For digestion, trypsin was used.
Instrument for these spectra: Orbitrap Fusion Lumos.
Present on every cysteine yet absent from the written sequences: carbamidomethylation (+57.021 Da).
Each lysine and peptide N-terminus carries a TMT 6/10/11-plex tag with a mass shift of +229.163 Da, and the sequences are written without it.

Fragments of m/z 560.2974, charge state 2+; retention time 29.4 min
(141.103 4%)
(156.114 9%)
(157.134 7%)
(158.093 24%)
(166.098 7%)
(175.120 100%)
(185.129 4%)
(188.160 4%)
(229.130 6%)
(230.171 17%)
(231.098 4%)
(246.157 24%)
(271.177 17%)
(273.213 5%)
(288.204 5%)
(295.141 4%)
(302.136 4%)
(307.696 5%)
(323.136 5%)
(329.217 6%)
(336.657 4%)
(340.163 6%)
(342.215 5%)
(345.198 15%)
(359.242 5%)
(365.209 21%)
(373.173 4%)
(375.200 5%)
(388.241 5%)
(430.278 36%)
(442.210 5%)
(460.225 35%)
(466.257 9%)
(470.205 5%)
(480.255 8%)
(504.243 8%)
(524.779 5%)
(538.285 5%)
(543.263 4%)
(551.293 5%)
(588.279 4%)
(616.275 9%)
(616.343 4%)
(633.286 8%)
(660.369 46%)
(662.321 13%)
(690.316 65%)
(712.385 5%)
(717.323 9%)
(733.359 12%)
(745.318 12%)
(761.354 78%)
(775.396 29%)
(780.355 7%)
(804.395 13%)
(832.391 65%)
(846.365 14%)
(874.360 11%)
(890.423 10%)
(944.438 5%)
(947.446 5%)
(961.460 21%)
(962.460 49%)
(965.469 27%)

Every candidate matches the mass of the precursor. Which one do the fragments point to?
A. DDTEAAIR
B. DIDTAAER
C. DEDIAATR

Candidate A, DDTEAAIR. Compare the matched b and y ions: 11 for A, 5 for B and 3 for C.

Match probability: 99%
Matched peaks: 175.120 y1 | 288.204 y2 | 359.242 y3 | 430.278 y4 | 660.369 y6 | 775.396 y7 | 345.198 b1 | 460.225 b2 | 690.316 b4 | 761.354 b5 | 832.391 b6 | 158.093 y1-NH3 | 271.177 y2-NH3 | 342.215 y3-NH3 | 442.210 b2-H2O | 543.263 b3-H2O | 662.321 a4 | 733.359 a5 | 804.395 a6 | 551.293 parent-H2O++ | 157.134 internal AI-CO | 185.129 internal AI | 231.098 internal TE | 302.136 internal TEA | 373.173 internal TEAA | 230.171 cleaved tag